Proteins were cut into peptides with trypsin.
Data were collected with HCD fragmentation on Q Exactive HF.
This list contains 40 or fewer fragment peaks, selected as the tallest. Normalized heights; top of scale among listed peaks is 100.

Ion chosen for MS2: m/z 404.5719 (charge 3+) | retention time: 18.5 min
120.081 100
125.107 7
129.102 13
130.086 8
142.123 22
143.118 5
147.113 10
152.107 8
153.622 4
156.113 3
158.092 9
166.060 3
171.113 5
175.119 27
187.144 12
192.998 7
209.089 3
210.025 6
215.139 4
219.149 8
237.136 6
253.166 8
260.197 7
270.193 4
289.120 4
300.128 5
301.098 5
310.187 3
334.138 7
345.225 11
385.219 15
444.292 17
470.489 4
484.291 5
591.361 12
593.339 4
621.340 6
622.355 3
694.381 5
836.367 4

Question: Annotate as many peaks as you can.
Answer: 175.12: y1; 345.23: y3; 444.29: y4; 591.36: y5; 270.19: b2; 385.22: b3; 484.29: b4; 621.34: b5; 158.09: y1-NH3; 253.17: b2-NH3; 143.12: internal-GL-CO; 171.11: internal-GL; 237.14: internal-VH; 120.08: Imm-F

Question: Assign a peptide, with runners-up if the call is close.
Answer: IRDVHFVGLR, probability 0.99